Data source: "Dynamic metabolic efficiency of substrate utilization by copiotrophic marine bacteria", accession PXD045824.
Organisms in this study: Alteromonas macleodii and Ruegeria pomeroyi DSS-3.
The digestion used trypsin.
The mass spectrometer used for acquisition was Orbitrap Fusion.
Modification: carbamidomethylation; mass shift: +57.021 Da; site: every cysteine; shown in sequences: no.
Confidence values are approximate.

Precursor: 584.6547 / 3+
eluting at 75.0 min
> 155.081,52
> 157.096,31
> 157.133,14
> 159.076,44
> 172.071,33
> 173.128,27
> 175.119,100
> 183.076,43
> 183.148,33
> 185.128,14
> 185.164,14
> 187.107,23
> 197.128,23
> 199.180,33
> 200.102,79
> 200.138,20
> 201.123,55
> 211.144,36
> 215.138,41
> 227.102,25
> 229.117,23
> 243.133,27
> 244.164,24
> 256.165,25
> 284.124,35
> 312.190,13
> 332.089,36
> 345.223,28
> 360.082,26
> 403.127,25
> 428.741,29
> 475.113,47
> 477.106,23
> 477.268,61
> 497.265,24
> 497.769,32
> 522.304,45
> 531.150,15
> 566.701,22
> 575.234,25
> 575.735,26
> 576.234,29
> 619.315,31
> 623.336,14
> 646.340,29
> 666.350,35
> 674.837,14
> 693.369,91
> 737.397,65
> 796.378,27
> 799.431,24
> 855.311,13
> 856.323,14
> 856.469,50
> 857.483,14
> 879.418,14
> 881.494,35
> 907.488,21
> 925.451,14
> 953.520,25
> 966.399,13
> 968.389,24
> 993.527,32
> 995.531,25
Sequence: TGSGGKPLTPPISLDSPK
Posterior probability: 90%
Calculated mass: 1750.9465 Da; Matched intensity: 19%; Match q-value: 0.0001; Measured neutral mass: 1750.942 Da
Identified fragments: y9(2+) (477.27) | y8 (856.47) | b2 (159.08) | b11 (993.53) | y3-18(2+) (157.10) | y6 (646.34) | y8(2+) (428.74) | y9 (953.52) | y2 (244.16) | b9 (799.43) | b11(2+) (497.27)